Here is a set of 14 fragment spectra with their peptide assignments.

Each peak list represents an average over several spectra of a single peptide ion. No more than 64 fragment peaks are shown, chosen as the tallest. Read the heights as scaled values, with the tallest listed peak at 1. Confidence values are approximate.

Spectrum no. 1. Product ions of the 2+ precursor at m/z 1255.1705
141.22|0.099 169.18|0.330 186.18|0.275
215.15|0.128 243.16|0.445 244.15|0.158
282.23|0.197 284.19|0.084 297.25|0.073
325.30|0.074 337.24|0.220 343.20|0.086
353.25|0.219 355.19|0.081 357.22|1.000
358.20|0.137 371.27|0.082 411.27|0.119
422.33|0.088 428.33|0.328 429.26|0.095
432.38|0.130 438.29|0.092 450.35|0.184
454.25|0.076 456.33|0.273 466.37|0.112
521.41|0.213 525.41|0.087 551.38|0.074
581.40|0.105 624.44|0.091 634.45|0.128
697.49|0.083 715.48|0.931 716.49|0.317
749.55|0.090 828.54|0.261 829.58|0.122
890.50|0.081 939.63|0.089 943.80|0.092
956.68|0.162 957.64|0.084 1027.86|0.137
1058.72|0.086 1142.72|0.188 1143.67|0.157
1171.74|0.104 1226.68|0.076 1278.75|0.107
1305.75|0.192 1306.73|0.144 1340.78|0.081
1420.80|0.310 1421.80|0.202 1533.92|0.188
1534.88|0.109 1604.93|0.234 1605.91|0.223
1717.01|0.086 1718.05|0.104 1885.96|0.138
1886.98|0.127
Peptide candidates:
#1 IENVPAPAIAIDYWQLPADATLK, probability 99%
Theoretical neutral mass: 2508.3264 Da | Share of listed intensity explained: 65% | Stretches of unproven order: I1-E2, P5-A6, P7-A8, P17-D19, A20-K23
Assignments: 357.22 = b(3) | 715.48 = y(7) | 243.16 = b(2) | 428.33 = a(4) | 716.49 = y(7) iso1 | 1420.80 = y(12) | 456.33 = b(4) | 828.54 = y(8) | 1604.93 = y(14) | 1605.91 = y(14) iso1 | 1421.80 = y(12) iso1 | 1305.75 = y(11) | 1533.92 = y(13) | 1142.72 = y(10) | 956.68 = y(9) | 1143.67 = y(10) iso1 | 1306.73 = y(11) iso1 | 1885.96 = y(17) | 358.20 = b(3) iso1 | 1027.86 = y(19)(2+) | 432.38 = y(4) | 215.15 = a(2) | 1886.98 = y(17) iso1 | 829.58 = y(8) iso1 | 1534.88 = y(13) iso1 | 1718.05 = y(15) | 943.80 = y(17)(2+) | 438.29 = b(4)-18 | 624.44 = b(6) | 939.63 = y(9)-17 | 525.41 = a(5) | 957.64 = y(9) iso1 | 697.49 = y(7)-18

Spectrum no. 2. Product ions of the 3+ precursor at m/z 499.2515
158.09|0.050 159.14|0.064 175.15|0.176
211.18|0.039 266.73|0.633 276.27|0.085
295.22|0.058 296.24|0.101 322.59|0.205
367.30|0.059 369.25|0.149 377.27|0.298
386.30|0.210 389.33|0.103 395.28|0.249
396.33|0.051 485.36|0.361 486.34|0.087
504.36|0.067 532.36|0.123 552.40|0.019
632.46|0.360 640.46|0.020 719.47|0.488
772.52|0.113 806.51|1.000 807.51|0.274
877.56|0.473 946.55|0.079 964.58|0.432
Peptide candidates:
#1 HGVTHSASSFVNPR, probability 99%
Theoretical neutral mass: 1494.7328 Da | Share of listed intensity explained: 90% | Stretches of unproven order: H1-T4, N12-P13
Assignments: 806.51 = y(7) | 266.73 = b(5)(2+) | 719.47 = y(6) | 877.56 = y(8) | 964.58 = y(9) | 485.36 = y(4) | 632.46 = y(5) | 377.27 = b(4)-18 | 807.51 = y(7) iso1 | 395.28 = b(4) | 386.30 = y(3) | 175.15 = y(1) | 369.25 = y(3)-17 | 532.36 = b(5) | 389.33 = b(8)(2+) | 486.34 = y(4) iso1 | 276.27 = b(3)-18 | 946.55 = y(9)-18 | 504.36 = a(5) | 367.30 = a(4) | 396.33 = b(4) iso1 | 158.09 = y(1)-17

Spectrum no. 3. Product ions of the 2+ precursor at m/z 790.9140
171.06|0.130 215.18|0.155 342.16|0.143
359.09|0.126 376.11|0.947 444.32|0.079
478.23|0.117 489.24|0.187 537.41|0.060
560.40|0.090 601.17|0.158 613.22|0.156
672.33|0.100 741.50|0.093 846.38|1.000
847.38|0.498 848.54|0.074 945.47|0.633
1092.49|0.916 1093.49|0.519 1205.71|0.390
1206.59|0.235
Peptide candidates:
#1 FEVIFVSPTGEEVK, probability 90%
Theoretical neutral mass: 1579.8134 Da | Share of listed intensity explained: 80% | Stretches of unproven order: F1-V3, S7-E11, E12-K14
Assignments: 846.38 = y(8) | 376.11 = b(3) | 1092.49 = y(10) | 945.47 = y(9) | 1093.49 = y(10) iso1 | 847.38 = y(8) iso1 | 1205.71 = y(11) | 1206.59 = b(11) | 489.24 = b(4) | 359.09 = b(3)-17

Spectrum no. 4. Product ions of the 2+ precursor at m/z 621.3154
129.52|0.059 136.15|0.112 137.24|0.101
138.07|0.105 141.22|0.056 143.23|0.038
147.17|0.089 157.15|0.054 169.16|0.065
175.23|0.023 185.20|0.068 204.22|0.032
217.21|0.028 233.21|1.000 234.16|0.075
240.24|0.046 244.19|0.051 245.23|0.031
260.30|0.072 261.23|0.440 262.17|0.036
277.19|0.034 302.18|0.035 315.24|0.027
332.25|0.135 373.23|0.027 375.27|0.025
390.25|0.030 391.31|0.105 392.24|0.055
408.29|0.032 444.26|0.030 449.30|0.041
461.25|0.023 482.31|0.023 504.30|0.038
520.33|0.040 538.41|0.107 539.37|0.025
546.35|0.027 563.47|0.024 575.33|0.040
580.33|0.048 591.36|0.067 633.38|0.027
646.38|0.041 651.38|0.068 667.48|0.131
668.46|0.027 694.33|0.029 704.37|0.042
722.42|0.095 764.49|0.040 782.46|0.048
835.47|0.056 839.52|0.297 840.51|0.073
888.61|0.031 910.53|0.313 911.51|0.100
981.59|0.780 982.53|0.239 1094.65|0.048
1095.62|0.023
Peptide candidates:
#1 FLAAGDEFMIK, probability 99%
Theoretical neutral mass: 1240.6162 Da | Share of listed intensity explained: 70% | Stretches of unproven order: none
Assignments: 233.21 = a(2) | 981.59 = y(9) | 261.23 = b(2) | 910.53 = y(8) | 839.52 = y(7) | 982.53 = b(9) | 332.25 = b(3) | 667.48 = y(5) | 538.41 = y(4) | 391.31 = y(3) | 911.51 = y(8) iso1 | 147.17 = y(1) | 840.51 = y(7) iso1 | 260.30 = y(2) | 1094.65 = y(10) | 782.46 = y(6) | 704.37 = b(7) | 575.33 = b(6) | 764.49 = y(6)-18 | 520.33 = y(4)-18 | 373.23 = y(3)-18 | 668.46 = y(5) iso1 | 539.37 = y(4) iso1 | 375.27 = a(4) | 1095.62 = b(10)

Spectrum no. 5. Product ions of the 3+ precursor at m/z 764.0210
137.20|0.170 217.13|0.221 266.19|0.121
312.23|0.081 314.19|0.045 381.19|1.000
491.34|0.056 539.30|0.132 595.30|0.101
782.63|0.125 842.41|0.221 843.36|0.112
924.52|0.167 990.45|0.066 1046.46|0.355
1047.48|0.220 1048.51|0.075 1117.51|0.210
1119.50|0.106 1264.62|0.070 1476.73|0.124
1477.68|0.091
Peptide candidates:
#1 FLDTYSSPDFAGFSC[+57.0215]TIPHK, probability 90%
Theoretical neutral mass: 2289.0412 Da | Share of listed intensity explained: 71% | Stretches of unproven order: F1-S6, P8-D9, G12-F13, S14-C15, T16-I17, P18-K20
Assignments: 381.19 = y(3) | 1046.46 = y(9) | 842.41 = y(7) | 1047.48 = y(9) iso1 | 1117.51 = y(10) | 782.63 = y(14)(2+) | 1476.73 = y(13) | 266.19 = y(2)-18 | 843.36 = y(7) iso1 | 595.30 = y(5) | 1477.68 = y(13) iso1 | 1264.62 = y(11)

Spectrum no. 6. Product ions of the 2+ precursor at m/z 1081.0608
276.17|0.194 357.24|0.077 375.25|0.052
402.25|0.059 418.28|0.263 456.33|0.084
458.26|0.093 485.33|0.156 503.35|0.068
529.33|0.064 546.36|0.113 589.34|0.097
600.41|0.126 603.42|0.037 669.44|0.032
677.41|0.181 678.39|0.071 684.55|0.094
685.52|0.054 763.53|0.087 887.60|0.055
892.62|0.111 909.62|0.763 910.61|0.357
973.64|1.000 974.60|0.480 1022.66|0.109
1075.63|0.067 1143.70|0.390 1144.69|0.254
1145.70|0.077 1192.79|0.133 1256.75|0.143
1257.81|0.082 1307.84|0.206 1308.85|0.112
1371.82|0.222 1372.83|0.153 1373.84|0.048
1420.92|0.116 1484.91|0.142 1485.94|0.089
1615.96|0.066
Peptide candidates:
#1 GAFAAQMIDLGLPQM[+15.9949]VQNLK, probability 90%
Theoretical neutral mass: 2160.1071 Da | Share of listed intensity explained: 59% | Stretches of unproven order: G1-F3, P13-K20
Assignments: 973.64 = y(8) | 974.60 = y(8) iso1 | 1143.70 = y(10) | 418.28 = b(5) | 1144.69 = y(10) iso1 | 1371.82 = y(12) | 276.17 = b(3) | 677.41 = b(7) | 485.33 = y(4)-17 | 1372.83 = y(12) iso1 | 1256.75 = y(11) | 1484.91 = y(13) | 546.36 = b(6) | 1485.94 = y(13) iso1 | 1257.81 = y(11) iso1 | 357.24 = y(3)-17 | 678.39 = b(7) iso1 | 1075.63 = b(11) | 1615.96 = y(14) | 529.33 = b(6)-17 | 887.60 = b(9)-18

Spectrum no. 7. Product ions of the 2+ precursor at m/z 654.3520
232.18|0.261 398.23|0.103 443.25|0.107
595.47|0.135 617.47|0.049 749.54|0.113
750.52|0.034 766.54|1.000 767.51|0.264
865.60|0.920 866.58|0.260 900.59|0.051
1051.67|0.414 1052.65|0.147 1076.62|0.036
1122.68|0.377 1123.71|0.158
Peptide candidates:
#1 GQAWVNGHLIGR, probability 99%
Theoretical neutral mass: 1306.6895 Da | Share of listed intensity explained: 95% | Stretches of unproven order: G1-Q2, N6-G7, H8-I10, G11-R12
Assignments: 766.54 = y(7) | 865.60 = y(8) | 1051.67 = y(9) | 1122.68 = y(10) | 767.51 = y(7) iso1 | 232.18 = y(2) | 866.58 = y(8) iso1 | 1123.71 = y(10) iso1 | 1052.65 = y(9) iso1 | 595.47 = y(5) | 749.54 = y(7)-17 | 443.25 = b(4) | 1076.62 = b(10) | 750.52 = y(7)-17 iso1

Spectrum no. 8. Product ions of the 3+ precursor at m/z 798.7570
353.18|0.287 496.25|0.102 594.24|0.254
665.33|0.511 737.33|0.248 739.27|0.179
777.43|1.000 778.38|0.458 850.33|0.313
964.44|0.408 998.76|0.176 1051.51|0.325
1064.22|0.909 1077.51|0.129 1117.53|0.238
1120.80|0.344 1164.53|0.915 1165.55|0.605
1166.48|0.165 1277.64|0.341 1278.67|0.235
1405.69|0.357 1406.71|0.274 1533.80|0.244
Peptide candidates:
#1 GPILDEVHQQINSWIFQITR, probability 90%
Theoretical neutral mass: 2393.2492 Da | Share of listed intensity explained: 76% | Stretches of unproven order: G1-P2, L4-D5, E6-H8, N12-W14, I15-R20
Assignments: 777.43 = y(6) | 1164.53 = y(9) | 1064.22 = y(17)(2+) | 1165.55 = y(9) iso1 | 778.38 = y(6) iso1 | 1405.69 = y(11) | 1120.80 = y(18)(2+) | 1277.64 = y(10) | 1051.51 = b(18)-18(2+) or b(18)-17(2+) | 353.18 = a(4) | 1406.71 = y(11) iso1 | 1533.80 = y(12) | 1117.53 = b(10) | 1278.67 = y(10) iso1 | 998.76 = y(16)-18(2+) | 496.25 = b(5)

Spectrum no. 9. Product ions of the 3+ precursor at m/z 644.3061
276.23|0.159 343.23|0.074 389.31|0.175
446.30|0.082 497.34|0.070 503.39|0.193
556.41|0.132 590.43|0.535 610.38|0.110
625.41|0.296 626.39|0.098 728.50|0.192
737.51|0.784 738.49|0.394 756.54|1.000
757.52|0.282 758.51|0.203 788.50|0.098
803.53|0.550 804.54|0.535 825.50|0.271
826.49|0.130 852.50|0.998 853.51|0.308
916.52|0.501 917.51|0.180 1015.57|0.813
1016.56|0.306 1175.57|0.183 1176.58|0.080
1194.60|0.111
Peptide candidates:
#1 KPC[+57.0215]IGSLC[+57.0215]YDFSNLEK, probability 99%
Theoretical neutral mass: 1929.8965 Da | Share of listed intensity explained: 74% | Stretches of unproven order: K1-G5, S6-L7, E15-K16
Assignments: 756.54 = b(7) | 852.50 = y(7) | 1015.57 = y(8) | 737.51 = y(6) | 590.43 = y(5) | 916.52 = b(8) | 738.49 = y(6) iso1 | 1016.56 = y(8) iso1 | 625.41 = b(6)-18 | 757.52 = b(7) iso1 | 503.39 = y(4) | 728.50 = a(7) | 1175.57 = y(9) | 917.51 = b(8) iso1 | 389.31 = y(3) | 276.23 = y(2) | 556.41 = b(5) | 1194.60 = b(10)

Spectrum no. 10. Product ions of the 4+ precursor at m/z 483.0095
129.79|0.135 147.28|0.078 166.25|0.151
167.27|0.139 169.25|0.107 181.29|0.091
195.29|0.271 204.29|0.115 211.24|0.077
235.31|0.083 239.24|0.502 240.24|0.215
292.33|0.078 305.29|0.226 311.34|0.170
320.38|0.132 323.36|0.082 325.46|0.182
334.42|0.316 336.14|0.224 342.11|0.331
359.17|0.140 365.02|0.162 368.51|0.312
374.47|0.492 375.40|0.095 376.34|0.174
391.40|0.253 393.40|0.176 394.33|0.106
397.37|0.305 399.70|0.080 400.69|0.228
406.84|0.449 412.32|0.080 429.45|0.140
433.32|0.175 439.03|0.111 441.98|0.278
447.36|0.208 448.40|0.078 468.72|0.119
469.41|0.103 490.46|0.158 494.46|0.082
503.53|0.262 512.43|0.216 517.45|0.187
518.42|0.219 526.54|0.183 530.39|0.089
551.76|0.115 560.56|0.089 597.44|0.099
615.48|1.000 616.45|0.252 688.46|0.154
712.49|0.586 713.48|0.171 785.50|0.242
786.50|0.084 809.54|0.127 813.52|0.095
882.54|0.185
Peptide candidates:
#1 HTPPPHMKPPPPPAAATGK, probability 99%
Theoretical neutral mass: 1928.0091 Da | Share of listed intensity explained: 50% | Stretches of unproven order: H1-T2, M7-P9
Assignments: 615.48 = y(7) | 712.49 = y(8) | 239.24 = b(2) | 374.47 = b(10)(3+) | 406.84 = b(11)(3+) | 342.11 = b(9)(3+) | 334.42 = b(6)(2+) | 503.53 = b(9)-18(2+) | 616.45 = y(7) iso1 | 305.29 = y(3) | 518.42 = y(6) | 512.43 = b(9)(2+) or b(5)-18 | 447.36 = y(5) | 433.32 = b(4) | 376.34 = y(4) | 713.48 = y(8) iso1 | 809.54 = y(9) | 204.29 = y(2) | 597.44 = y(7)-18 | 530.39 = b(5) | 448.40 = y(5) iso1 | 147.28 = y(1) | 211.24 = a(2)

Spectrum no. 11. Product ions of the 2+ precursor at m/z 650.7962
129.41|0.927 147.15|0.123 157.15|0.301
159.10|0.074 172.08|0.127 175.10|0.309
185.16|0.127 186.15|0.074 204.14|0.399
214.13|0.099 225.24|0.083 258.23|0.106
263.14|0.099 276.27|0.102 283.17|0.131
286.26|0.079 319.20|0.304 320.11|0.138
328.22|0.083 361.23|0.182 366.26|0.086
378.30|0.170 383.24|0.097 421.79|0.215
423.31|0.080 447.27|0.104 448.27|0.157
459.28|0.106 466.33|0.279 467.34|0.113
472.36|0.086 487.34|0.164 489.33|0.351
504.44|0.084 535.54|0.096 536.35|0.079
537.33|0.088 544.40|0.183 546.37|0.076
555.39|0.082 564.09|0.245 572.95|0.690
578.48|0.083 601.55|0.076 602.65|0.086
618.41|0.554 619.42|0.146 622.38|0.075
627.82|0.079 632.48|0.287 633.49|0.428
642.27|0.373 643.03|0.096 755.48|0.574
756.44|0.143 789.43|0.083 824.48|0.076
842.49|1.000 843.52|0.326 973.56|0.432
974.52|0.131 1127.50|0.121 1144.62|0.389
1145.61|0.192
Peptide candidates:
#1 GVGNMSHEQWR, probability 99%
Theoretical neutral mass: 1299.5779 Da | Share of listed intensity explained: 57% | Stretches of unproven order: none
Assignments: 842.49 = y(6) | 572.95 = y(9)(2+) | 755.48 = y(5) | 618.41 = y(4) | 973.56 = y(7) | 1144.62 = y(9) | 642.27 = p-18(2+) | 489.33 = y(3) | 843.52 = y(6) iso1 | 175.10 = y(1) | 157.15 = b(2) | 421.79 = y(6)(2+) | 1145.61 = y(9) iso1 | 544.40 = y(8)(2+) | 361.23 = y(2) | 378.30 = y(5)(2+) | 487.34 = y(7)(2+) | 619.42 = y(4) iso1 | 756.44 = y(5) iso1 | 974.52 = y(7) iso1 | 459.28 = b(5) | 214.13 = b(3) | 472.36 = y(3)-17 | 328.22 = b(4) | 824.48 = y(6)-18 | 601.55 = y(4)-17 | 546.37 = b(6) | 622.38 = y(10)(2+) | 159.10 = Imm-W

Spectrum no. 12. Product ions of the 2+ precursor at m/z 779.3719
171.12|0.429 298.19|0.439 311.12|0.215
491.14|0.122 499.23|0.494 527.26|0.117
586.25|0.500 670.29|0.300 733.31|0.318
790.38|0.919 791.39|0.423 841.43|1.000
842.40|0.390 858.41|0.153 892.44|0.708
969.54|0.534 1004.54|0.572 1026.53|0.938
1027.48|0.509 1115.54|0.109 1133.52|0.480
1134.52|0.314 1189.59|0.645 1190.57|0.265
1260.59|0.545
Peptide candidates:
#1 GGYM[+15.9949]EITGFSPQVR, probability 90%
Theoretical neutral mass: 1556.7293 Da | Share of listed intensity explained: 36% | Stretches of unproven order: G1-M4, I6-T7, P11-R14
Assignments: 790.38 = y(7) | 1004.54 = y(9) | 586.25 = y(5) | 499.23 = y(4) | 1133.52 = y(10) | 791.39 = y(7) iso1 | 733.31 = y(6) | 1134.52 = y(10) iso1 | 1115.54 = y(10)-18

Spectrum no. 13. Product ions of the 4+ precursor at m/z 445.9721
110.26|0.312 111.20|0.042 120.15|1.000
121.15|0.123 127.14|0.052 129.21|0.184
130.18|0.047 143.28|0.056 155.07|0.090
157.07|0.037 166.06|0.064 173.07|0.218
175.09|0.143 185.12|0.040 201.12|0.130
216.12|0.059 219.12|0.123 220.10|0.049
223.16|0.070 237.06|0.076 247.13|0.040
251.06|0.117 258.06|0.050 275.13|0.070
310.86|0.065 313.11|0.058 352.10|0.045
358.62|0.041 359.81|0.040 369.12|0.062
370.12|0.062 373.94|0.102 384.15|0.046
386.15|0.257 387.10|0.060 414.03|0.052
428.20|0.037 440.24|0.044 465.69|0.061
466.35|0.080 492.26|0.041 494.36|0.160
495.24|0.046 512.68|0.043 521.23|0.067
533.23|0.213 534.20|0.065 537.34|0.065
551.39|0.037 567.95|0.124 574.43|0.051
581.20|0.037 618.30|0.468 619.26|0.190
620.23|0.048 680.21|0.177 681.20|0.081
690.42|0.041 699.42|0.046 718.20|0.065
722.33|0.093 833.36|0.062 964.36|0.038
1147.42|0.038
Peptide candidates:
#1 FVHHLSENHFFPNR, probability 99%
Theoretical neutral mass: 1779.8594 Da | Share of listed intensity explained: 45% | Source protein: Bifunctional aspartokinase/homoserine dehydrogenase 1, chloroplastic (AKHSDH1, P49079) | Protein's organism: Zea mays | Stretches of unproven order: F1-V2, S6-E7, P12-N13
Assignments: 120.15 = Imm-F | 110.26 = Imm-H | 386.15 = y(3) | 533.23 = y(4) | 680.21 = y(5) | 175.09 = y(1) | 219.12 = a(2) | 681.20 = y(5) iso1 | 466.35 = y(7)(2+) | 521.23 = b(4) | 534.20 = y(4) iso1 | 369.12 = y(3)-17 | 387.10 = y(3) iso1 | 574.43 = y(9)(2+) | 384.15 = b(3) | 699.42 = y(11)(2+) | 247.13 = b(2) | 964.36 = b(8) | 1147.42 = y(9) | 157.07 = y(1)-18 | 551.39 = b(9)(2+)

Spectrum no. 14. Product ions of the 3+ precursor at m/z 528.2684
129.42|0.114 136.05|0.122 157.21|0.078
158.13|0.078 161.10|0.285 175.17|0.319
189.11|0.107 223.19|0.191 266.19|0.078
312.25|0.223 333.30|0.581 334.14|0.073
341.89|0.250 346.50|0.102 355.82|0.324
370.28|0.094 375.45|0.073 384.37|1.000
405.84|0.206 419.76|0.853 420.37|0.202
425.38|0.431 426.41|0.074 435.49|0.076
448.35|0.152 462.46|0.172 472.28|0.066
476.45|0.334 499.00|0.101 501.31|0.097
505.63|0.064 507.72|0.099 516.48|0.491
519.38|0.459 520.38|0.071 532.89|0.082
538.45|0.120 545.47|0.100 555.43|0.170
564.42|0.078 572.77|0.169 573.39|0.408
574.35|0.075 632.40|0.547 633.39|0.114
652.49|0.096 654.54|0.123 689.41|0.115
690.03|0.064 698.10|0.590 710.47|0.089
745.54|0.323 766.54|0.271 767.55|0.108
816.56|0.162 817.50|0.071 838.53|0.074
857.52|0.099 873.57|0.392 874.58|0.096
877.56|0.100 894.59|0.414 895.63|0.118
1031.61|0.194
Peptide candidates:
#1 GMSYLHQNNIIHR, probability 99%
Theoretical neutral mass: 1581.7834 Da | Share of listed intensity explained: 34% | Stretches of unproven order: G1-M2
Assignments: 698.10 = y(11)(2+) | 516.48 = y(8)(2+) | 425.38 = y(3) | 894.59 = y(7) | 175.17 = y(1) | 161.10 = a(2) | 766.54 = y(6) | 312.25 = y(2) | 1031.61 = y(8) | 572.77 = y(9)(2+) | 654.54 = y(10)(2+) | 136.05 = Imm-Y | 538.45 = y(4) | 895.63 = y(7) iso1 | 689.41 = b(6) | 767.55 = y(6) iso1 | 189.11 = b(2) | 877.56 = y(7)-17 | 652.49 = y(5) | 158.13 = y(1)-17 | 426.41 = y(3) iso1

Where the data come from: Sample species: Zea mays. Tandem mass spectra were obtained by HCD. Fragment masses are of low resolution, good to about 0.5 m/z.